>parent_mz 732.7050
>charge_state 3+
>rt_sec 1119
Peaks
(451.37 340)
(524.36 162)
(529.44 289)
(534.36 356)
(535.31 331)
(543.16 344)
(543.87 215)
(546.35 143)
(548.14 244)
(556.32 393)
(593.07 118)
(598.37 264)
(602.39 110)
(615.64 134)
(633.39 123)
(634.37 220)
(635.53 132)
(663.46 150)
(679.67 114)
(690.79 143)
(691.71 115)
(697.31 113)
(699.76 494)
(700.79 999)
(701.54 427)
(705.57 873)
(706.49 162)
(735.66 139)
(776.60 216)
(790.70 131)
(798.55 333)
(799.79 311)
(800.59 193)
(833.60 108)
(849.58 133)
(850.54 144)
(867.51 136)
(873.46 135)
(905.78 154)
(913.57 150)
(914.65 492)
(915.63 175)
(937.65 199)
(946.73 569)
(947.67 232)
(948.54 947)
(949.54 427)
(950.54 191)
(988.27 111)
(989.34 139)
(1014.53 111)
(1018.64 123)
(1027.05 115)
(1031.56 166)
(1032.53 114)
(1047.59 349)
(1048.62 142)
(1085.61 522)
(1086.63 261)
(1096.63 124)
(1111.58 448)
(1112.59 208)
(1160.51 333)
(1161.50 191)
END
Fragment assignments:
y1 +K[iTRAQ8plex] 451.37
y2 +M[Oxidation] 598.37
y4 +AE 798.55
y5 +D 913.57
y6 +T 1014.53
y7 +P 1111.58
y7 2+ 556.32
b3 +[iTRAQ8plex]-TEV 634.37
b4 +A 705.57
b5 +A 776.60
b6 +G 833.60
b7 +D 948.54
b8 +H 1085.61
b8 2+ 543.16
b11 2+ +PTD 699.76
b12 2+ +A 735.66
b14 2+ +EM[Oxidation] 873.46
b8-H2O 2+ 534.36
b10-H2O 2+ 633.39
b4 isotope 706.49
b7 isotope 949.54
b8 isotope 1086.63
y7 isotope 1112.59
Peptide call: [iTRAQ8plex]-TEVAAGDHPTDAEM[Oxidation]K[iTRAQ8plex]
Estimated probability: 99%
PTMs: an iTRAQ 8-plex tag on the N-terminus, oxidation on M14 and an iTRAQ 8-plex tag on K15
Matched intensity: 46%
Bond coverage: 12 of 14
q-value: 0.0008
Source protein: Peptidyl-prolyl cis-trans isomerase FKBP4 (Fkbp4, Q9QVC8)
Residues: 427-441

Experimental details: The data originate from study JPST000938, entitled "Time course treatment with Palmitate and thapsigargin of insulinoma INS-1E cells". The sample was prepared from Rattus rattus. Recorded for this sample: material: INS-1E insulinoma cells; strain: INS-1E. Protein cleavage by trypsin. The measurements used LTQ Orbitrap Velos as the mass spectrometer and CID for fragmentation. The fragment scans are low resolution (about ±0.5 m/z).